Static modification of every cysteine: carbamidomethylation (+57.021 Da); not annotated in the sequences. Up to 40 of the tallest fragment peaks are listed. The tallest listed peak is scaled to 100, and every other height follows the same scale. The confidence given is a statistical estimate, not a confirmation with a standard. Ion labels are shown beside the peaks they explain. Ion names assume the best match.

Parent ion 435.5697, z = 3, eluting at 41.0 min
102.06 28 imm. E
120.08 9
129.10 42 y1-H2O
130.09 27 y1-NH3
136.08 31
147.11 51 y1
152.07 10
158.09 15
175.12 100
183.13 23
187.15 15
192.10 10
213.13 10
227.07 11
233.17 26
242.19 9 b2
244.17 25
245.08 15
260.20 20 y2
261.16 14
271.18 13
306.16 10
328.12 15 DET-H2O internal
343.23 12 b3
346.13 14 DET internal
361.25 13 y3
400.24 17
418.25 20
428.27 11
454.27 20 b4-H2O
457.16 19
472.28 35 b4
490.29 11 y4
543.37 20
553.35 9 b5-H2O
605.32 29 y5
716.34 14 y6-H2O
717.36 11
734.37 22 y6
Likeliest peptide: KLTEVEDETIK
Confidence: 0.99
Mods: none; Elemental formula: C56H97N13O22; Explained intensity: 46%; Bond coverage: 9 of 10; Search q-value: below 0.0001; Organism: Streptococcus pneumoniae; Precursor neutral mass: 1303.687 Da; Residues whose order the peaks leave open: K1-L2

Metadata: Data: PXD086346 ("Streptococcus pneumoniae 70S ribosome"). This sample is of Streptococcus pneumoniae TIGR4 origin. The study checks for ribosomal protein bL27 and its N-terminal processing in purified 70S ribosomes of Streptococcus pneumoniae. Ribosomes from wild-type TIGR4 are compared with those from a TIGR4 mutant lacking the Prp protease, one run each. Conditions of this sample: strain: TIGR4; material: purified 70S ribosome; genotype: wild type; extract: in-gel trypsin digest, three gel slices. The digesting enzyme was trypsin. Acquisition instrument: Q Exactive HF.